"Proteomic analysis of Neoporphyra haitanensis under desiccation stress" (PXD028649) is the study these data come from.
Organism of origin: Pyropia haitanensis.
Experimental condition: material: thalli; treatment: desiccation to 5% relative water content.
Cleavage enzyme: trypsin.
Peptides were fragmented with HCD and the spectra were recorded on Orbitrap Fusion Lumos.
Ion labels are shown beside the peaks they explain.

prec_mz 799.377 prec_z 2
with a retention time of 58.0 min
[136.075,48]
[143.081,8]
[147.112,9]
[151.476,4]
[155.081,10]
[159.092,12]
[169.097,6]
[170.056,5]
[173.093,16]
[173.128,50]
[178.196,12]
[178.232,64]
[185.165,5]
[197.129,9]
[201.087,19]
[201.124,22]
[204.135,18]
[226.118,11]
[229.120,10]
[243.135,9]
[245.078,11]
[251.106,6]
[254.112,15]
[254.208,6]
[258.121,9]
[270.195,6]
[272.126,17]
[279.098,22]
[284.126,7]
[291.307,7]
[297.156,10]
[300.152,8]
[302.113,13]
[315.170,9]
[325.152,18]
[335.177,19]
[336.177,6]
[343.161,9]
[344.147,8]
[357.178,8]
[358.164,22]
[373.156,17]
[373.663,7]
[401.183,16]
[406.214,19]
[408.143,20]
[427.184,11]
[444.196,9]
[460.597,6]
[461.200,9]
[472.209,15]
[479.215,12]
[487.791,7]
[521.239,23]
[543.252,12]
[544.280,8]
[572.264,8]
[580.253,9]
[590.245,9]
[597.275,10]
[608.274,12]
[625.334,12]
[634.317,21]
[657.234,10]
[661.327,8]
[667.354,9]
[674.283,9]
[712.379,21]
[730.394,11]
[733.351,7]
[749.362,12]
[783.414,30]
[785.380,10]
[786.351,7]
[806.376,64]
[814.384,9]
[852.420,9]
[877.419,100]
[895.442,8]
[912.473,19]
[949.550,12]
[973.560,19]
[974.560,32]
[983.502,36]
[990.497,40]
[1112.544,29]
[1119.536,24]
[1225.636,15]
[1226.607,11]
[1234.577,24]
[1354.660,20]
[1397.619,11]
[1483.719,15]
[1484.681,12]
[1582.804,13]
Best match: no peptide assigned
Precursor neutral mass: 1596.739 Da